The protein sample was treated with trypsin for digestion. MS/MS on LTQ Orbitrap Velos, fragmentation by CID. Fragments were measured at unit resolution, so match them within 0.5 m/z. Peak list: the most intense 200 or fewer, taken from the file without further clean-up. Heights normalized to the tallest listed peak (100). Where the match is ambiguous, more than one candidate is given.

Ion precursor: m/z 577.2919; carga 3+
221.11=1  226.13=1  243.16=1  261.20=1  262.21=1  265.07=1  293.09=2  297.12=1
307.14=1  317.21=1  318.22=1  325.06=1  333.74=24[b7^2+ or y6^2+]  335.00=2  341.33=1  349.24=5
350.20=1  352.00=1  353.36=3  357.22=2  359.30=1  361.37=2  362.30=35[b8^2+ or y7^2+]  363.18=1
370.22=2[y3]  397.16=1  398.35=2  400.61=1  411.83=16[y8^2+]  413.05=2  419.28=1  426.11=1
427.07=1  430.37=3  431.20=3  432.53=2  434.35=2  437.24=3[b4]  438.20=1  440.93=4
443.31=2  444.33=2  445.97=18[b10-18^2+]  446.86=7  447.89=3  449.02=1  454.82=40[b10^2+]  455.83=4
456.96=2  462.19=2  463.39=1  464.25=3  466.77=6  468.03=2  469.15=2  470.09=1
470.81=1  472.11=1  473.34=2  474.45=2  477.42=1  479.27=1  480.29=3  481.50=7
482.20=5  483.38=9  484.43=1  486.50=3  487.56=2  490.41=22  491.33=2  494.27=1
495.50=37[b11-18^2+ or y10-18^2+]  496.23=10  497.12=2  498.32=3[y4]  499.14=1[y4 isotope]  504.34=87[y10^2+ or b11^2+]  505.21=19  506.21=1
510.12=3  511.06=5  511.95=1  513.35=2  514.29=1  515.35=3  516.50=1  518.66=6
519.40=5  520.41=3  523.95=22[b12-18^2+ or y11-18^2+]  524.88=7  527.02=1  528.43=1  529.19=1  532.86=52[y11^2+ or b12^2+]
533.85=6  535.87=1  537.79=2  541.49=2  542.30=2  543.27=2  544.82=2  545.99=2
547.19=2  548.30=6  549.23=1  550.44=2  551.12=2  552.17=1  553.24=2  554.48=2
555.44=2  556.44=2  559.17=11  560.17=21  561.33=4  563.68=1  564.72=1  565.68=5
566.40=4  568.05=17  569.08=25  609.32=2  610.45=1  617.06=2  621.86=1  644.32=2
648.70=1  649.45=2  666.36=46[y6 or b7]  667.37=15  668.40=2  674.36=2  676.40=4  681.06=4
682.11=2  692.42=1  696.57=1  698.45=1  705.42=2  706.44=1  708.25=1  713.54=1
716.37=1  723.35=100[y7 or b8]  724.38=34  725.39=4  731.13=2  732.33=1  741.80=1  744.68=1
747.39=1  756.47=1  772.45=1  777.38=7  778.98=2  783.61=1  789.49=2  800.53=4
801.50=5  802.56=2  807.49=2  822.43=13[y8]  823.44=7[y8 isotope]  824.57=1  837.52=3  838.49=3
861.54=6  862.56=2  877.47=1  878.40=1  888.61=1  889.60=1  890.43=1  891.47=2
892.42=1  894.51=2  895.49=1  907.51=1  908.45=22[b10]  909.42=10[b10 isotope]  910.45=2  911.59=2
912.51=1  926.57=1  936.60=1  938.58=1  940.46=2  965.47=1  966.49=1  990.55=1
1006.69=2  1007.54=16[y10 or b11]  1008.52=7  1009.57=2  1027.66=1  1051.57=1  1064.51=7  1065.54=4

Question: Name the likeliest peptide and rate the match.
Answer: GIEHATGGNAVGPAQTLH
How sure: secure

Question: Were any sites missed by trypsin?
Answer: It has none.

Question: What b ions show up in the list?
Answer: b4 and b10.